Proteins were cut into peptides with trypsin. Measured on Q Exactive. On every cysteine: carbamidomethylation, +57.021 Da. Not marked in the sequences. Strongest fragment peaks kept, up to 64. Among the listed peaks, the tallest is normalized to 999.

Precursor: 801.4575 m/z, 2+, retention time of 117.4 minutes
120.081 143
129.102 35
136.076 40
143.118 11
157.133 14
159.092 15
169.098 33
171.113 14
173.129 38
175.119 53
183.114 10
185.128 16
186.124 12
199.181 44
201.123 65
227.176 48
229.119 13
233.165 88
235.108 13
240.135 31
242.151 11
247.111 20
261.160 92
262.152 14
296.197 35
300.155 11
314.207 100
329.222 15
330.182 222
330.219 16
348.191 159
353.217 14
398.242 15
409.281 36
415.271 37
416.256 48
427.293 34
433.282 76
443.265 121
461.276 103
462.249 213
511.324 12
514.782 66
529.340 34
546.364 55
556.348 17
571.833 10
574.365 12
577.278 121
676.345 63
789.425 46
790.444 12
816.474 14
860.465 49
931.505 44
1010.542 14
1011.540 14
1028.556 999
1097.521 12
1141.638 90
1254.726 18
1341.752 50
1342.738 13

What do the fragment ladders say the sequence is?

Since the precursor at m/z 801.4575 has charge 2+, its neutral mass is 1600.900 Da.

y ladder from the C-terminus, baseline water + proton = 19.018:
y1 175.119: +156.101 = R
y 462.249: +287.130 = a gap (could be M + R, or T + W, in either order)
y 577.278: +115.029 = D
y 676.345: +99.067 = V
y 789.425: +113.080 = L/I
y 860.465: +71.040 = A
y 931.505: +71.040 = A
y 1028.556: +97.051 = P
y 1141.638: +113.082 = L/I
y 1254.726: +113.088 = L/I
y 1341.752: +87.026 = S
From the last y ion to the intact peptide (MH+): 260.16 = a gap (could be F + L/I, in either order)

Stepping through the b ions from the N-terminus, beginning from a proton (1.007):
b2 261.160: +260.153 = a gap (could be F + L/I, in either order)
b3 348.191: +87.031 = S
b4 461.276: +113.085 = L/I
b5 574.365: +113.089 = L/I

Combined: <gap 260.153>SLLPAALVD<gap 287.130>R. These steps give only the mass of each gap. I and L are not distinguished.

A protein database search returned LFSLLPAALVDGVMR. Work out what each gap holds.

LF weighs 260.152, for the gap of 260.153.
GVM weighs 287.130, for the gap of 287.130.
Peptide mass: 1600.901 Da (calculated).

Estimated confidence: 0.99
Ions assigned:
F immonium 120.081
int AL-28 157.133
int PA 169.098
int SL-28 173.129
y1 175.119
int SL-18 183.114
int AL 185.128
int LL-28 199.181
int SL 201.123
int LL 227.176
a2 233.165
int FS 235.108
int PAA 240.135
b2 261.160
int SLL-18 296.197
int SLL 314.207
b3-18 330.182
b3 348.191
int LPAA 353.217
a4 433.282
b4-18 443.265
b4 461.276
y4 462.249
y10(2+) 514.782
a5 546.364
b5-18 556.348
b5 574.365
y5 577.278
y6 676.345
y7 789.425
y8 860.465
y9 931.505
y10-18 1010.542
y10-18 iso1 1011.540
y10 1028.556
y11 1141.638
y12 1254.726
y13 1341.752